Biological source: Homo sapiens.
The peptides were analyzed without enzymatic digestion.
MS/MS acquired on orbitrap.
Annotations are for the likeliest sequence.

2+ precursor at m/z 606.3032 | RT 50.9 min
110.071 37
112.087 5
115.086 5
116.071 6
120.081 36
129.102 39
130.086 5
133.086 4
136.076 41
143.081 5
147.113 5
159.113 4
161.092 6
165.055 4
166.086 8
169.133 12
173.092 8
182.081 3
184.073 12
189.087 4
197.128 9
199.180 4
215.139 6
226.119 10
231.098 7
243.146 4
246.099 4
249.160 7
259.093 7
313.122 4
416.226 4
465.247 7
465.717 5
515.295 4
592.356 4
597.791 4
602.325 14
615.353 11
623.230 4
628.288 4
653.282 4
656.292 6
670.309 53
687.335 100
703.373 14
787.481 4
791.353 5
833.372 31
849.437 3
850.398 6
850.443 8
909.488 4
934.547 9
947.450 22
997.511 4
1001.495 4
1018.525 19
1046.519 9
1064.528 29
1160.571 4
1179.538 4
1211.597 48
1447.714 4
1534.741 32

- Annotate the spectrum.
  y1 +F 166.09
b5 687.34
b6 +Y 850.40
b7 +P 947.45
b8 +V 1046.52
b5-NH3 670.31
b6-NH3 833.37
b7-NH3^2 465.72
a8 1018.53
precursor-NH3^2 597.79
precursor 1211.60
imm. R-NH3 112.09
imm. F 120.08
imm. Y 136.08

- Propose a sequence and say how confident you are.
  RQRMDYPVF (confidence 0.95)

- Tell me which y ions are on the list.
  y1.